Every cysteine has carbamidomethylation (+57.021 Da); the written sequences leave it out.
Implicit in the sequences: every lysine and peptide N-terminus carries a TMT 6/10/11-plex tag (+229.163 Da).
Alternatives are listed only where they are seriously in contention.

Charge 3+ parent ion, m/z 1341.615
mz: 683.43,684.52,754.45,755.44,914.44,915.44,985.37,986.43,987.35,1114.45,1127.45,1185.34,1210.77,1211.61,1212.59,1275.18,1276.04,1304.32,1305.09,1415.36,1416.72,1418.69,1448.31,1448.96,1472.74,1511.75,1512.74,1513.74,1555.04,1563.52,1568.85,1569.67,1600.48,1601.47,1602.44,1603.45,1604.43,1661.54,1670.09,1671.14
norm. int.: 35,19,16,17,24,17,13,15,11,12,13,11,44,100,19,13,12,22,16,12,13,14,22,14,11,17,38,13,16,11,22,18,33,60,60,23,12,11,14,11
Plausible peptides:
- CWQALLQCQGEPDCSYAYSQYAEACAPVLAQR | 90%
Matched intensity: 29% | Observed mass: 4021.823 Da | Stretches of unproven order: C1-L6, Q7-G10, P12-Y18, S19-Y21, P27-R32
Matched peaks:
683.43	y6
754.45	y7
914.44	y8
985.37	y9
1114.45	y10
1185.34	y11
1563.52	y14
1210.77	y21(2+)
1275.18	y22(2+)
1511.75	y26(2+)
1555.04	b24(2+)
684.52	y6 13C
915.44	y8 13C

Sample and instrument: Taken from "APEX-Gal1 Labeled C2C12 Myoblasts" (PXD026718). Organism: Mus musculus. The study looks for cell-surface interaction partners of the glycan binding protein galectin-1 in mouse myoblasts, since these interactions influence myogenic differentiation. A proximity labeling (APEX) galectin-1 construct biotinylated nearby proteins, which were enriched on streptavidin and quantified by TMT-multiplexed LC-MS/MS. Conditions of this sample: strain: C2C12; material: myoblast cells; treatment: APEX-galectin-1 proximity labeling; extract: streptavidin enrichment of biotinylated proteins. Enzymatic digestion was performed using trypsin. Tandem mass spectra were obtained on Orbitrap Fusion by means of CID fragmentation. Fragment masses are of low resolution, good to about 0.5 m/z.